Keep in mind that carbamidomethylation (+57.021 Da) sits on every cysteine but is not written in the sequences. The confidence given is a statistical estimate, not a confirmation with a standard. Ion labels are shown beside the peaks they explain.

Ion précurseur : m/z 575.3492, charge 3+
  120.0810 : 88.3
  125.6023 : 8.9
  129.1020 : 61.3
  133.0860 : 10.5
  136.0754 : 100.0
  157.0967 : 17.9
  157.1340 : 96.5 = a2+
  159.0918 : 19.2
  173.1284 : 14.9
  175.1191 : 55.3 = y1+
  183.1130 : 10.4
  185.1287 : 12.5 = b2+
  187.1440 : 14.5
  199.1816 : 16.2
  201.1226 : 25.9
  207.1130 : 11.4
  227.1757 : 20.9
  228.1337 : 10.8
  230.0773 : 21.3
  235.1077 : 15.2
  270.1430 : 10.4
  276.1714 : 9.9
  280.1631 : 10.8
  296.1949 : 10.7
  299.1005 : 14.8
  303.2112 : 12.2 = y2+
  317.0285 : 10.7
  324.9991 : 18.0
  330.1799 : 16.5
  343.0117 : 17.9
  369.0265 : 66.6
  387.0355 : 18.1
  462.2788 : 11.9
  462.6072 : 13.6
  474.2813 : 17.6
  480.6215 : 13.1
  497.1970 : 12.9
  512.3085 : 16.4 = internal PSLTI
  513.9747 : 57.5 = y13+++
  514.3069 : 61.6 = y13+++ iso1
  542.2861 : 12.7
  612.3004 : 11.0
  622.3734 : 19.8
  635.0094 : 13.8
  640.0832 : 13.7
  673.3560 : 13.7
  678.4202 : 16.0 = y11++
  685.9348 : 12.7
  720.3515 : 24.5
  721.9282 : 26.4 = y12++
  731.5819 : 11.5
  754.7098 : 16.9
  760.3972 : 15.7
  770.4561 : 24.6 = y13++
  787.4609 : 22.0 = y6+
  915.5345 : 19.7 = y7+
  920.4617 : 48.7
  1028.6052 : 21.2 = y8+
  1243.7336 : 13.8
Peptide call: ALPSLTIIQEELLKR
Chance of being right: 99%
Modifications: none
Measured neutral mass: 1723.026 Da

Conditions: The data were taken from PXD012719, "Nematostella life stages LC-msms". Taxon: Nematostella vectensis. The digest was prepared with trypsin. Instrument = Q Exactive; fragmentation = HCD.